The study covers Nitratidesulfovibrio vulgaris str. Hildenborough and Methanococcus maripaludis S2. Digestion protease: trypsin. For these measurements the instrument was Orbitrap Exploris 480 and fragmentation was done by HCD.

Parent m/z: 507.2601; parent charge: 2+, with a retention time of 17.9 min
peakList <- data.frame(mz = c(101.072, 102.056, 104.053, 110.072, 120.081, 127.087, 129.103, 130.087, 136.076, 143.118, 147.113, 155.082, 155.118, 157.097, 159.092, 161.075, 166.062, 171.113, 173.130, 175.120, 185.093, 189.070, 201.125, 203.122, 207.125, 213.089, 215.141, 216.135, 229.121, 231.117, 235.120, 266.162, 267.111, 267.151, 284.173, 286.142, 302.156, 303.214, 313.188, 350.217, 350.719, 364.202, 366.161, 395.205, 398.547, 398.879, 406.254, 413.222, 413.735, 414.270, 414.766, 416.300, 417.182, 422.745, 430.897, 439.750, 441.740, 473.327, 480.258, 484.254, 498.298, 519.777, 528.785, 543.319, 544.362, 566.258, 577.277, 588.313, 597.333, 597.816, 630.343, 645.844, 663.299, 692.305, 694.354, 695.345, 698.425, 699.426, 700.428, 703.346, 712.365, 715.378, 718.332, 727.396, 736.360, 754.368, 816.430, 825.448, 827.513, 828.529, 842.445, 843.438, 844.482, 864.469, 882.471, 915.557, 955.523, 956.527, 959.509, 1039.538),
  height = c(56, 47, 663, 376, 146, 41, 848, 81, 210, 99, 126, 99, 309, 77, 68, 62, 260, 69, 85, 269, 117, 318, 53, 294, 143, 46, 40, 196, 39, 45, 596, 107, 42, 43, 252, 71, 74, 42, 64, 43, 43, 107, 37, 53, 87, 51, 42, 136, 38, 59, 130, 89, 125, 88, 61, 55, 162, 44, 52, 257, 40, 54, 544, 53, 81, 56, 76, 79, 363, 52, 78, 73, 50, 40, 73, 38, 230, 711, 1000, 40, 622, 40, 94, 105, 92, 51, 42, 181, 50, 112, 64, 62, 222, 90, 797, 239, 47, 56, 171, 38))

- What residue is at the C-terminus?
  Lysine, i.e. K.

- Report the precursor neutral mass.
  The value is 1012.506 Da, the product of (m/z − 1.00728) and 2.

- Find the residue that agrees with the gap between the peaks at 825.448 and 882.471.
  Gap of 57.023 observed, consistent with residue mass 57.021 for glycine (G).

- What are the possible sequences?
  1. MGLDLAEHK (confident, 99%)

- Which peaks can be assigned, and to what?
  102.06: immonium E; 104.05: immonium M; 110.07: immonium H; 129.10: y1-H2O; 130.09: y1-NH3; 147.11: y1; 161.08: a2; 189.07: b2; 266.16: y2-H2O; 284.17: y2; 286.14: int. GLD; 302.16: b3; 395.21: y3-H2O; 417.18: b4; 441.74: y8++; 484.25: y4; 597.33: y5; 694.35: y6-H2O; 695.35: y6-NH3; 712.37: y6; 825.45: y7; 864.47: y8-H2O; 882.47: y8
Probably mixed in: VMPHPDGGWQIKR [z=3] - 175.12: y1; 231.12: b2; 303.21: y2; 416.30: y3; 544.36: y4; 844.48: y7; 959.51: y8